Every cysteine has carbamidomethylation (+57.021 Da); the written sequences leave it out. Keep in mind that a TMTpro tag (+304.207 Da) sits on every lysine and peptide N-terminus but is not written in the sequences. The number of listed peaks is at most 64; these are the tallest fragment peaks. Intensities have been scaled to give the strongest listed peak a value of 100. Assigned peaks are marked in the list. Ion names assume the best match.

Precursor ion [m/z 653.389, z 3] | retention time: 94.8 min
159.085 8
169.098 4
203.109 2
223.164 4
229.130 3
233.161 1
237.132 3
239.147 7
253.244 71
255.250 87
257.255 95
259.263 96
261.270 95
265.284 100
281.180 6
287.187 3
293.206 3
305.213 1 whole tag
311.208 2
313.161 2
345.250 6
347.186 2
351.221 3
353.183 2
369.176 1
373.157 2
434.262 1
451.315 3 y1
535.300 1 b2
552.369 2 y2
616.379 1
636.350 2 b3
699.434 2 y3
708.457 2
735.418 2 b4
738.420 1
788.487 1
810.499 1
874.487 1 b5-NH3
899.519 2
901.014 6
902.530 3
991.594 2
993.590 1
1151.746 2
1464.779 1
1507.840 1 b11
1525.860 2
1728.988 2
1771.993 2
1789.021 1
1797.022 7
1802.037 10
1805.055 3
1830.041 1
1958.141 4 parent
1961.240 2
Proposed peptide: TETVRPASIFTK
Probability correct: 0.90
Modifications: only the fixed ones; Monoisotopic mass: 1957.1494 Da; Bond coverage: 6 of 11; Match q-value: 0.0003; Source protein: Carnitine O-palmitoyltransferase 2, mitochondrial (Cpt2, G3GTN3); Position in protein: 500-511

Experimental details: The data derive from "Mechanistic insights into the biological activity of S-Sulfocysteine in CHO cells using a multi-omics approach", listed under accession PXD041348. This sample is of Cricetulus griseus origin. The sample: run type: fraction series; strain: CHO-K1 GS; material: cells; extract: tryptic peptides, high pH reversed-phase fraction; fraction: fraction 4. Digestion: trypsin. Instrument: timsTOF Pro.